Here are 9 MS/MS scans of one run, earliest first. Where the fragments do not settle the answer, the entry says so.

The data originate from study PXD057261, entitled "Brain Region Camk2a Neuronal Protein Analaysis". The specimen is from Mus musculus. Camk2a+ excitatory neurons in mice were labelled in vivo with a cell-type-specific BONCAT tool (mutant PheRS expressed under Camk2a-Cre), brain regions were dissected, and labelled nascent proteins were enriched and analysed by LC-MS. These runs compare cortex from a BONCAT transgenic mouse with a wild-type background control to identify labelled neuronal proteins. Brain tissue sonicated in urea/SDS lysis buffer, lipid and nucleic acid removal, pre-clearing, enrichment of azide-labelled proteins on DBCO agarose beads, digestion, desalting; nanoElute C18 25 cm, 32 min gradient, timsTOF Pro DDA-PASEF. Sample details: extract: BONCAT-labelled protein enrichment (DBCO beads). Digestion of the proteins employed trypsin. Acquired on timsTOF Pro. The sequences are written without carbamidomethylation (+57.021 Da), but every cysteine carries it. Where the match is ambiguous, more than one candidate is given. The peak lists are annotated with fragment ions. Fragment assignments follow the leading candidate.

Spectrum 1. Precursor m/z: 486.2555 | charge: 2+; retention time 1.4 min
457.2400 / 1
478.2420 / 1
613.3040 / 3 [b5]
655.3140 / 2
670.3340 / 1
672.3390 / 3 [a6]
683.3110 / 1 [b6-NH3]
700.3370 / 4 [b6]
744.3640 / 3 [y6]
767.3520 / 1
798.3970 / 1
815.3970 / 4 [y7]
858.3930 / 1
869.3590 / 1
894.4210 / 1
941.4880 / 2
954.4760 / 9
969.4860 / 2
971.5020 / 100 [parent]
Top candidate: RAQEQSPR - very likely
Intensity explained: 83% | Organism: Mus musculus

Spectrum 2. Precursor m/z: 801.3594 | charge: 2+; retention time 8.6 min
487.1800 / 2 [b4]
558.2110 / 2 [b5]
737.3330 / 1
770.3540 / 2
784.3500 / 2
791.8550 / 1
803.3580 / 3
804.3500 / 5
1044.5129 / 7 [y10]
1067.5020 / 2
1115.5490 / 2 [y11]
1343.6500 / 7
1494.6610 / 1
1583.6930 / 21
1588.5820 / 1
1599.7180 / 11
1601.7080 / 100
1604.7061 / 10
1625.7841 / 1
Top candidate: NQDEAPQSGM[+15.9949]NGLPK - toss-up

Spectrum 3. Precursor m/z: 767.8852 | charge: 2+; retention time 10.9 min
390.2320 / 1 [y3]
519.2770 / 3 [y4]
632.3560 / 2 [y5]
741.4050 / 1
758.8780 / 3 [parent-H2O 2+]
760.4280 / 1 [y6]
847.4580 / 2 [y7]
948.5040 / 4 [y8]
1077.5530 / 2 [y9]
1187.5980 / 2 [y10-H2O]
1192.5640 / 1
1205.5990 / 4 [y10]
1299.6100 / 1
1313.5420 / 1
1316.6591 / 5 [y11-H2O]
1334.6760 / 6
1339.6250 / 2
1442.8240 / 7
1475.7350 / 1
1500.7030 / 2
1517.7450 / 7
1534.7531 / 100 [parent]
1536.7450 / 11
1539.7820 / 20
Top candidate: SLEQETSQLEKDK - very likely
Intensity explained: 68% | Organism: Mus musculus

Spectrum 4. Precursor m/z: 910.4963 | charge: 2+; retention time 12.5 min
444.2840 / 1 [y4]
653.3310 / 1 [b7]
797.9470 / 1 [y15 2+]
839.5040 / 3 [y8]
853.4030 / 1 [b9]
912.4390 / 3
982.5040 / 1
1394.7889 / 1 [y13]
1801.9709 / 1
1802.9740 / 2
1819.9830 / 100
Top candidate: GPAAENLEAKPVQAPTVK - very likely
Intensity explained: 8% | Organism: Mus musculus

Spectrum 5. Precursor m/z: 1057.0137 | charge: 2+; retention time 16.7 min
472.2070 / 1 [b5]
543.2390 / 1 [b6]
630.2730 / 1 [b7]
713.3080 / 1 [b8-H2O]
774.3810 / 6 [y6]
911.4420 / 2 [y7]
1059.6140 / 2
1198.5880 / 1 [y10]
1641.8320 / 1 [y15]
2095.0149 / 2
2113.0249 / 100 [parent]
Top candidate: AAEEAASTLASSIHPEQCIK - very likely
Intensity explained: 96% | Organism: Mus musculus

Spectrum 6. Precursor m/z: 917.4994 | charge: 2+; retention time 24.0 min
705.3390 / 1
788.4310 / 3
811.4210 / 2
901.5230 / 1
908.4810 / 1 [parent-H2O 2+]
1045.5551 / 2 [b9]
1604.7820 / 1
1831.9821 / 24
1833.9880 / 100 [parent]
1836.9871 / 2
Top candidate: SQCLSTLVRPVFGELK - toss-up / VLGFCQLNLPSGKFPR with an M+1 precursor - long shot
The evidence is split between these peptides.

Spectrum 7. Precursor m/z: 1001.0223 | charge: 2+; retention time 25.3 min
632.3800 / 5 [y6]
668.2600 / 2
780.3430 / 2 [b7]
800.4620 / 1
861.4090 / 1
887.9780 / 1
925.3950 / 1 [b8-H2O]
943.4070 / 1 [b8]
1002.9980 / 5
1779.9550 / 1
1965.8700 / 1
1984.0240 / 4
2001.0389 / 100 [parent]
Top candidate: GYSTEEIYNLAKPFGALK - toss-up

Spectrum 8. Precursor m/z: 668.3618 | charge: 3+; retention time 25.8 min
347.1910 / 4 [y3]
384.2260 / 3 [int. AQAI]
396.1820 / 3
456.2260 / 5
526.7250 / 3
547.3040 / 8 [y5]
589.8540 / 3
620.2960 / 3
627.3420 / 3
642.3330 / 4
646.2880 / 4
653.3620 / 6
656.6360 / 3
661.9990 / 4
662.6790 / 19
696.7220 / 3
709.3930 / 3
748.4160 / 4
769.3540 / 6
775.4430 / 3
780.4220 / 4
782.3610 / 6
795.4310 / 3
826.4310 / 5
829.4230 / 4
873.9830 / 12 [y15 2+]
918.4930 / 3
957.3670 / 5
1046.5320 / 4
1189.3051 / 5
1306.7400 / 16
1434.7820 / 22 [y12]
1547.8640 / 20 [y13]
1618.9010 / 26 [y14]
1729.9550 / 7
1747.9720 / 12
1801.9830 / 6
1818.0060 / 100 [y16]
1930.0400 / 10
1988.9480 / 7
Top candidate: GQAQAIEFLKEQISLAEK - very likely
Intensity explained: 52%

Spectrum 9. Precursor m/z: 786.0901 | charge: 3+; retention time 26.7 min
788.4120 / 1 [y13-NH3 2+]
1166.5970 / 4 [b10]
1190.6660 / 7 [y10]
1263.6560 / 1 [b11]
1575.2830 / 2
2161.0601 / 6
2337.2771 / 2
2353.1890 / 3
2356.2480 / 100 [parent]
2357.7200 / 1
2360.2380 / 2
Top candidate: GDRLPKPELCPPVLYTLMTR - toss-up